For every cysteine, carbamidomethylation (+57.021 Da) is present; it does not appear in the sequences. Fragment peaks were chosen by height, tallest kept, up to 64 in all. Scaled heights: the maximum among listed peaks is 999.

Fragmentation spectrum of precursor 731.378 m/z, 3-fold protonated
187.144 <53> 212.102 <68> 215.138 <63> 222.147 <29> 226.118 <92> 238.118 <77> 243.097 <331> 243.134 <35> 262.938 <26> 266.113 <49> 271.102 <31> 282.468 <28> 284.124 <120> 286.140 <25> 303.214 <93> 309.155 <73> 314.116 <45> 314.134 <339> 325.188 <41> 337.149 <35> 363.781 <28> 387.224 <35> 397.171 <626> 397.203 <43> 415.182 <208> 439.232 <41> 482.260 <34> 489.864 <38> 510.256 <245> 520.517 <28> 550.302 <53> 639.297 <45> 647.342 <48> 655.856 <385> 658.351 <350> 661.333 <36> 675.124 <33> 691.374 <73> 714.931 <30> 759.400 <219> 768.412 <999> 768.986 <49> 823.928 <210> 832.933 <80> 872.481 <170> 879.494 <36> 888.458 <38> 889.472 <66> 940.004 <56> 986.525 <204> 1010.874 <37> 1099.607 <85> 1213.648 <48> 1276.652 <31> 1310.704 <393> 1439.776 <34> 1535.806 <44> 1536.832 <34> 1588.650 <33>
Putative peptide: (+42.01)-AEATIEPGAPNLNLTPEEKR
Confidence: confident, 99%
Modifications: acetylation on the N-terminus; Formula: C94H154N26O34; Calculated mass: 2191.1121 Da; Intensity explained: 86%; Bond coverage: 14 of 19; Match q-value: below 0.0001; Taxon: Chaetomium thermophilum; Measured neutral mass: 2191.112 Da; Stretches of unproven order: A1-E2, P7-G8, P16-E18, K19-R20
Ions assigned:
y14++: 768.412
b4-H2O: 397.171
y11: 1310.704
y11++: 655.856
y5: 658.351
b3: 314.134
b2: 243.097
b5-H2O: 510.256
y6: 759.400
y15-H2O++: 823.928
b4: 415.182
y8: 986.525
y7: 872.481
internal EPG: 284.124
y2: 303.214
internal PGA: 226.118
y9: 1099.607
y15++: 832.933
y12++: 691.374
internal PN: 212.102
y16++: 889.472
internal TI: 215.138
y17++: 940.004
y9++: 550.302
internal TI-CO: 187.144
internal EPG-H2O: 266.113
y11-NH3++: 647.342
y10: 1213.648
b6-H2O: 639.297
y14: 1535.806
internal PNL: 325.188
internal PNLN: 439.232
internal IE: 243.134
a3: 286.140

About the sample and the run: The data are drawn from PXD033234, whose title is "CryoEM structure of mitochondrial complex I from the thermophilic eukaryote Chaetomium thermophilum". The sample originates from Thermochaetoides thermophila. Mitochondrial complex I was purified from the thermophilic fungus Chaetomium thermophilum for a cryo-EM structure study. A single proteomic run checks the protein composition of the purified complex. Recorded for this sample: material: purified mitochondrial complex I. The enzyme used for digestion was trypsin. For these measurements the instrument was Orbitrap Fusion Lumos and fragmentation was done by HCD.